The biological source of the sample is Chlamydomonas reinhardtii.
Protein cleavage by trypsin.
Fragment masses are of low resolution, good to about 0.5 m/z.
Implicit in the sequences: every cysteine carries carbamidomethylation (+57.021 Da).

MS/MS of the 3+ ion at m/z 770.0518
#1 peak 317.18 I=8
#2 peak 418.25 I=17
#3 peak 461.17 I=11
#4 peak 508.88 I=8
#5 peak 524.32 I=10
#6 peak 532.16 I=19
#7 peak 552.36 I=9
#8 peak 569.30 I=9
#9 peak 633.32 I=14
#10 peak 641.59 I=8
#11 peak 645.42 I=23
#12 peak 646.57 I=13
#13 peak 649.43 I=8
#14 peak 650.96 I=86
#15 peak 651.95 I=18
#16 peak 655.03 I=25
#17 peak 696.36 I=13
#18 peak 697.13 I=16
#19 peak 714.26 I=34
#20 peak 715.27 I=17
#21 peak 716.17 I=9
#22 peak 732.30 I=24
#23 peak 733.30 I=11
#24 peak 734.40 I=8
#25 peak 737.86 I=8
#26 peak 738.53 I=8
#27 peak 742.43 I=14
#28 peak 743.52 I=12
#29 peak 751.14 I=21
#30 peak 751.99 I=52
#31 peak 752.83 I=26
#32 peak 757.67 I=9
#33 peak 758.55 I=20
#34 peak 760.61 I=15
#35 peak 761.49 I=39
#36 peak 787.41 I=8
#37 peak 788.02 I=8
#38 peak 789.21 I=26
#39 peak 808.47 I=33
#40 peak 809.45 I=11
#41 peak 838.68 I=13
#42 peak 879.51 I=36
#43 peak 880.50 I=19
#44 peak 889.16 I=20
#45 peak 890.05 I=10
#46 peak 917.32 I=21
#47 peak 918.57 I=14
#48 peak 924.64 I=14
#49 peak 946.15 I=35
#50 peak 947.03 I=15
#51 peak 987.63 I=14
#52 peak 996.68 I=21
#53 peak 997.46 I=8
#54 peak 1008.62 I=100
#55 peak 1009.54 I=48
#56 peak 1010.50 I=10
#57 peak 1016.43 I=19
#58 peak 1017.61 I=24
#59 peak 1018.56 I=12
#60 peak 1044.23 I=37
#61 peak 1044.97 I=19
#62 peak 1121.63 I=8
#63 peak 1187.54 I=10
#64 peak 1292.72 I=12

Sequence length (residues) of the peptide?
A total of 21 residues.

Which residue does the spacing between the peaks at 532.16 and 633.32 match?
The residue mass of threonine (T) is 101.05, which matches the gap of 101.16.

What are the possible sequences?
NCWATVGQVGNIEAYNLTIGK
Certainty: near certain
Lower-ranked matches: none close

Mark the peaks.
317.18 y3; 418.25 y4; 645.42 y6; 808.47 y7; 879.51 y8; 1008.62 y9; 1121.63 y10; 1292.72 y12; 696.36 y13²⁺; 760.61 y14²⁺; 838.68 y16²⁺; 889.16 y17²⁺; 924.64 y18²⁺; 1017.61 y19²⁺; 461.17 b3; 532.16 b4; 633.32 b5; 732.30 b6; 917.32 b8; 1016.43 b9; 1187.54 b11; 650.96 b12²⁺; 946.15 b17²⁺; 996.68 b18²⁺; 714.26 b6-H2O; 987.63 b18-H2O²⁺; 1044.23 b19-H2O²⁺; 789.21 y15²⁺ or b7; 646.57 y6 M+1; 733.30 b6 M+1; 809.45 y7 M+1; 880.50 y8 M+1; 1009.54 y9 M+1

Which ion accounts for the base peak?
Peak at m/z 1008.62, assigned y9: the last 9 residues (EAYNLTIGK), charge 1+.